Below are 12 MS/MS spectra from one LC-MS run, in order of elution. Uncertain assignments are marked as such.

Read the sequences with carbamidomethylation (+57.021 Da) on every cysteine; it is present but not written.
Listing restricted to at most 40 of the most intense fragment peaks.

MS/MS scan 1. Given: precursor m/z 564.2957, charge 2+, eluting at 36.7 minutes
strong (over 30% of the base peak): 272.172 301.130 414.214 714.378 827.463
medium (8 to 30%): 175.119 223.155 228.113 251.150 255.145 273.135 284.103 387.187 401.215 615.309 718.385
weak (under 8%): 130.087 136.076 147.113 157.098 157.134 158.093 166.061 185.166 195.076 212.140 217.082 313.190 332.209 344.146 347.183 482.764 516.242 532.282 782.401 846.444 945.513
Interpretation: YHLVVDEPR (very high)
Neutral mass: 1126.577 Da
Residues whose order the peaks leave open: none
Ion assignments: y1 175.119, y2 272.172, y3 401.215, y4 516.242, y5 615.309, y6 714.378, y7 827.463, y8^2 482.764, b2 301.130, b3 414.214, y1-17 158.093, y2-17 255.145, a2 273.135, internal HL-28 223.155, internal HL 251.150, internal VDE 344.146, imm(Y) 136.076

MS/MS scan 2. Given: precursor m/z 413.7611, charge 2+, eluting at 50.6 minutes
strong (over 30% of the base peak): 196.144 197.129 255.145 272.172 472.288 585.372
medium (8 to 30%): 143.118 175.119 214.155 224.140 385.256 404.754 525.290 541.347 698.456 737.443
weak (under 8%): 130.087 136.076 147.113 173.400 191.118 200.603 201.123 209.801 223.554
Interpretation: QLLSIPR (very high)
Neutral mass: 825.508 Da
Residues whose order the peaks leave open: none
Ion assignments: y1 175.119, y2 272.172, y3 385.256, y4 472.288, y5 585.372, y6 698.456, y2-17 255.145, b2-18 224.140, a2 214.155, parent-18^2 404.754, internal LS 201.123

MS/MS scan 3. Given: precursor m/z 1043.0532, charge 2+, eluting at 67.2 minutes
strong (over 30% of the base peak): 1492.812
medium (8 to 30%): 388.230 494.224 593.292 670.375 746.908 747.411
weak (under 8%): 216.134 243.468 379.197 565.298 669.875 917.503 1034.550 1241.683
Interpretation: SKYDVPGPPLNVTITDVNR (high)
Neutral mass: 2084.092 Da
Residues whose order the peaks leave open: S1-K2, P6-G7, P9-N11, V12-D16, V17-R19
Ion assignments: y3 388.230, y8 917.503, y11 1241.683, y12^2 669.875, y14 1492.812, y14^2 746.908, b2 216.134, b3 379.197, b4 494.224, b5 593.292, a5 565.298, y14^2 iso1 747.411

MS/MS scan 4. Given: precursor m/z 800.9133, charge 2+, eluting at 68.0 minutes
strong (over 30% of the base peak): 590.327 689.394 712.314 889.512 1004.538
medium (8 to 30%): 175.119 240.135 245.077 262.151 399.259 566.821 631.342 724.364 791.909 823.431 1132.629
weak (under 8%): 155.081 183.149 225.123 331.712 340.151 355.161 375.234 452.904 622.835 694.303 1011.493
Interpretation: (-17.03)-QLDEKDSLVSQLSR (very high)
Neutral mass: 1599.812 Da
Residues whose order the peaks leave open: Q1-L2, S7-L8, S10-Q11
Ion assignments: y1 175.119, y2 262.151, y3 375.234, y5 590.327, y6 689.394, y8 889.512, y9 1004.538, y10 1132.629, y10^2 566.821, y11^2 631.342, b2 225.123, b3 340.151, b6 712.314, b9 1011.493, b6-18 694.303, parent-18^2 791.909, internal DE 245.077

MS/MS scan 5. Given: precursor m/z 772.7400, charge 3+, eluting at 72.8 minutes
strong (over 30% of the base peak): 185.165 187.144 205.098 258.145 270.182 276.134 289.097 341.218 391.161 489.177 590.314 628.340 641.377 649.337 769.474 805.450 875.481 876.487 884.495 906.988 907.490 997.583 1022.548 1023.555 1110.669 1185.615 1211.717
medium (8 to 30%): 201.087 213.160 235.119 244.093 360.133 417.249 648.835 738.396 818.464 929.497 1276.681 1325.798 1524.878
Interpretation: FGADICQAELTIIDKPHFIK (very high)
Neutral mass: 2315.198 Da
Residues whose order the peaks leave open: F1-G2, C6-Q7, A8-L10, P16-K20
Ion assignments: y5 641.377, y6 769.474, y7 884.495, y8 997.583, y9 1110.669, y10 1211.717, y13 1524.878, y15^2 906.988, b2 205.098, b3 276.134, b4 391.161, y14-17^2 818.464, internal AE 201.087, internal PH 235.119, internal GAD 244.093, internal CQ 289.097, internal CQA 360.133, internal CQAE 489.177, y15^2 iso1 907.490

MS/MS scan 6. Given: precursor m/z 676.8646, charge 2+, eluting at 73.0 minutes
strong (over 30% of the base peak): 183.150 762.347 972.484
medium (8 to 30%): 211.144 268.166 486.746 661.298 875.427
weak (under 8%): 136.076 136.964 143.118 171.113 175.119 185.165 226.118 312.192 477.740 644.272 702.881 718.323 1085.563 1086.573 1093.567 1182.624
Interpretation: GIPIPITPEMER (very high)
Neutral mass: 1351.715 Da
Residues whose order the peaks leave open: G1-I2, P8-E11
Ion assignments: y1 175.119, y5 661.298, y6 762.347, y7 875.427, y8 972.484, y8^2 486.746, y9 1085.563, y10 1182.624, b2 171.113, b3 268.166, y5-17 644.272, y8-18^2 477.740, a2 143.118, internal IP-28 183.150, internal IP 211.144, internal PIT 312.192, y9 iso1 1086.573

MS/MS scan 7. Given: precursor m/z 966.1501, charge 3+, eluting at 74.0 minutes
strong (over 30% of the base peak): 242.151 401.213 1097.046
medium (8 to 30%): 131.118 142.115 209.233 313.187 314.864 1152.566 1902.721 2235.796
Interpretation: LQALYDPINPDRETLDQPSLTDPER (very low); alternatively IQALYDPINPDRETLDQPSLTDPER (very low)
I/L variants: identical fragment masses.
Neutral mass: 2895.428 Da
Ion assignments (first sequence): y3 401.213, y19^2 1097.046, b2 242.151, b3 313.187

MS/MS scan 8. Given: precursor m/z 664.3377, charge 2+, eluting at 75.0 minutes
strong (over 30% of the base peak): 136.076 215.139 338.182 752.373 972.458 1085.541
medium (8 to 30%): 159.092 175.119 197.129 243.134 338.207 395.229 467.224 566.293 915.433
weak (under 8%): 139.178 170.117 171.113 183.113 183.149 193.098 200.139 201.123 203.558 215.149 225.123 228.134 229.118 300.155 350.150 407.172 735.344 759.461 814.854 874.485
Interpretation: EILGYWVEYR (very high)
Neutral mass: 1326.661 Da
Residues whose order the peaks leave open: E1-I2
Ion assignments: y1 175.119, y2 338.182, y3 467.224, y4 566.293, y5 752.373, y6 915.433, y7 972.458, y8 1085.541, b2 243.134, y5-17 735.344, b2-18 225.123, b3-18 338.207, b4-18 395.229, a2 215.139, internal LG 171.113, internal VE-28 201.123, internal VE 229.118, internal YW 350.150, internal GYW 407.172, imm(Y) 136.076, imm(W) 159.092

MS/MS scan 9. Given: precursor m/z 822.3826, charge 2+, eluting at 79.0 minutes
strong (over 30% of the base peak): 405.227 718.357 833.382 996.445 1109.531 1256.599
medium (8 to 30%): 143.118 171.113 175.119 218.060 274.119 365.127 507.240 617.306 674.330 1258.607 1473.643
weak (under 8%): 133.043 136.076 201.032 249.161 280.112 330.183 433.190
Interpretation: GLGCFLYDTPDMVR (very high)
Neutral mass: 1642.751 Da
Residues whose order the peaks leave open: G1-L2, G3-C4, P10-D11, M12-V13
Ion assignments: y1 175.119, y3 405.227, y5 617.306, y6 718.357, y7 833.382, y8 996.445, y9 1109.531, y10 1256.599, y12 1473.643, b2 171.113, a2 143.118, internal GC 218.060, internal GCF 365.127, imm(C(cam)) 133.043, imm(Y) 136.076

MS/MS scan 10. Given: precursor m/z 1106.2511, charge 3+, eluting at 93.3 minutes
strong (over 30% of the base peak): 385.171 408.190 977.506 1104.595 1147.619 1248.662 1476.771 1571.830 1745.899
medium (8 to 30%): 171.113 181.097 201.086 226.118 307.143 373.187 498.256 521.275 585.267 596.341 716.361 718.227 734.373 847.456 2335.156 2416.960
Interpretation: EAFSSVIIKEPQIEPTADLTGITNQLITCK (high)
Neutral mass: 3315.731 Da
Residues whose order the peaks leave open: E1-A2, F3-I7, K9-E10, P11-E14, P15-A17, D18-L19, G21-I22, T23-L26, C29-K30
Ion assignments: y2 307.143, y3 408.190, y4 521.275, y8 977.506, y10 1147.619, y11 1248.662, y13 1476.771, y16 1745.899, b2 201.086, b7 734.373, b8 847.456, b10 1104.595, b14 1571.830, b7-18 716.361, internal GI 171.113, internal PQ 226.118, internal PTAD 385.171, internal PTADL 498.256

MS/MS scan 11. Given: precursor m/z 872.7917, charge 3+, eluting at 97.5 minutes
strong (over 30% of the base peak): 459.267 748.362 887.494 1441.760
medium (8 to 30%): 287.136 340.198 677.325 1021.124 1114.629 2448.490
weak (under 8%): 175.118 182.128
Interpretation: GTATFAQALQSVPETQVSILDNGLR (high)
Neutral mass: 2615.353 Da
Residues whose order the peaks leave open: G1-Q7, L9-V12, P13-T15, Q16-V17, S18-D21, N22-L24
Ion assignments: y1 175.118, y4 459.267, y8 887.494, y10 1114.629, y13 1441.760, b7 677.325, b8 748.362

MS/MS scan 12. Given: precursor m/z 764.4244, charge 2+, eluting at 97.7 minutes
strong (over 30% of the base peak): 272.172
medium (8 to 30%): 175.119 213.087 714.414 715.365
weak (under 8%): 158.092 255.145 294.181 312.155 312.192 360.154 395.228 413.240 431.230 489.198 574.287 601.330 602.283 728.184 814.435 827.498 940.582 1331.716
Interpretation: VPDFELLLLTDPR (very high)
Neutral mass: 1526.834 Da
Residues whose order the peaks leave open: V1-P2, F4-E5, L9-D11
Ion assignments: y1 175.119, y2 272.172, y5 601.330, y6 714.414, y7 827.498, y8 940.582, y11 1331.716, b3 312.155, b7 814.435, y1-17 158.092, y2-17 255.145, internal PD 213.087, internal PDF 360.154, internal PDFE 489.198, internal PDFEL 602.283, internal PDFELL 715.365

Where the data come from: The sample material stems from Mus musculus. Digestion of the proteins employed trypsin. Source instrument: Q Exactive.